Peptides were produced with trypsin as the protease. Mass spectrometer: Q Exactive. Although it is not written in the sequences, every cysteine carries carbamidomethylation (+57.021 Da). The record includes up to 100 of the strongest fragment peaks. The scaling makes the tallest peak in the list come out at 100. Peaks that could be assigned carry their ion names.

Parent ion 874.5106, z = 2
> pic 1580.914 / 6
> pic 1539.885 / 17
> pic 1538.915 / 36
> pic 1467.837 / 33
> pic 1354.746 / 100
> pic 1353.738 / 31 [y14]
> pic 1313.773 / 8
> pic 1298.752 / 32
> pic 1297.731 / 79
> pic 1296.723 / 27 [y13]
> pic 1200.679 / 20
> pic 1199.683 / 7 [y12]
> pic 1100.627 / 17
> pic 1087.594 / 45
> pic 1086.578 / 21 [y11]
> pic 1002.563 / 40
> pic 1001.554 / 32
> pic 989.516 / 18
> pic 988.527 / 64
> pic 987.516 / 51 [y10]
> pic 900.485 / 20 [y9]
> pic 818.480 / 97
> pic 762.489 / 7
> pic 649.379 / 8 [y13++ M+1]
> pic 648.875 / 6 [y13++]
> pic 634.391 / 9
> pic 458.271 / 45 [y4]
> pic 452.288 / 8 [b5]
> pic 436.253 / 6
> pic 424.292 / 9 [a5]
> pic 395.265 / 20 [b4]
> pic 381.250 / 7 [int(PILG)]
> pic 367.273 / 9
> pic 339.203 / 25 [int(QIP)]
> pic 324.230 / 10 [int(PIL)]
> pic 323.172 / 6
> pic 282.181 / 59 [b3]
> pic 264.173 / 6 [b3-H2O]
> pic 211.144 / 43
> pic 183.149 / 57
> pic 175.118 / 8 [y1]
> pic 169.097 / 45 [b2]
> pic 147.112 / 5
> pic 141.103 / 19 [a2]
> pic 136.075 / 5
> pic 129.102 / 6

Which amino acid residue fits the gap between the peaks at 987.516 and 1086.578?
The distance between the peaks is 99.062, which fits the residue mass of valine (V), 99.068.

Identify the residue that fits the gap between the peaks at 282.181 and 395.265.
Gap: 113.084 | Match: leucine or isoleucine (L/I) | Residue mass: 113.084

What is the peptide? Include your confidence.
APILGPIVSGSGQIPVSR
Match confidence: very high
Other contenders: none close

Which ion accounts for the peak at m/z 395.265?
mz=395.265; ion=b4; description=the first 4 residues (APIL), charge 1+

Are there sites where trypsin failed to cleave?
Zero.